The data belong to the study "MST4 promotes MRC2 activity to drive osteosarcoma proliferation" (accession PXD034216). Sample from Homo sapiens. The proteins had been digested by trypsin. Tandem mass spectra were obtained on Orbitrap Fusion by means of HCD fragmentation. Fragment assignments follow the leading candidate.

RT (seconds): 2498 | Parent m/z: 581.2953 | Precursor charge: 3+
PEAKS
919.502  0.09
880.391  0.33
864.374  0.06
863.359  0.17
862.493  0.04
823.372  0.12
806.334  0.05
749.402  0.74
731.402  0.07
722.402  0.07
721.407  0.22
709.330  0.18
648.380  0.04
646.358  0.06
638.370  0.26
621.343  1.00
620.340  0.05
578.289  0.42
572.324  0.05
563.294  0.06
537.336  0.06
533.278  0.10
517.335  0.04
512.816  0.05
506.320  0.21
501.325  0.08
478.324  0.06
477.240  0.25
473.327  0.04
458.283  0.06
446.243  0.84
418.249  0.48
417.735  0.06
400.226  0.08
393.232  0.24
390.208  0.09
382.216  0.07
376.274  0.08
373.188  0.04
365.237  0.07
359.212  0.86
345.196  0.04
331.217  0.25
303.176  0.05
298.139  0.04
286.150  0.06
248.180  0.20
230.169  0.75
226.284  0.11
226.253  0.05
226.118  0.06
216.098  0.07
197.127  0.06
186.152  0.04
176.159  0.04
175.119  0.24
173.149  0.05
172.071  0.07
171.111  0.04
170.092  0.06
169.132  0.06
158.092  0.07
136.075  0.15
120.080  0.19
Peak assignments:
175.12 → y1 +R
303.18 → y2 +Q
390.21 → y3 +S
477.24 → y4 +S
578.29 → y5 +T
709.33 → y6 +M
823.37 → y7 +N
880.39 → y8 +G
393.23 → b1 +(tmt)-Y
506.32 → b2 +L
621.34 → b3 +D
749.40 → b4 +Q
862.49 → b5 +I
919.50 → b6 +G
158.09 → y1-NH3
286.15 → y2-NH3
806.33 → y7-NH3
863.36 → y8-NH3
365.24 → a1
478.32 → a2
721.41 → a4
171.11 → IG internal
172.07 → GN internal
216.10 → SQ internal
136.08 → imm(Y)
230.17 → whole tag
Peptide call: (tmt)-YLDQIGNMTSSQR, 99%
Mods: a TMT 6/10/11-plex tag on the N-terminus
Precursor error: -1.5 ppm
Share of listed intensity explained: 54%
Bond coverage: 12 of 12
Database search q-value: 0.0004
Protein match: LIM domain only protein 7 (LMO7, Q8WWI1)
Residues: 1440-1452
Precursor neutral mass: 1740.864 Da
Residues whose order the peaks leave open: none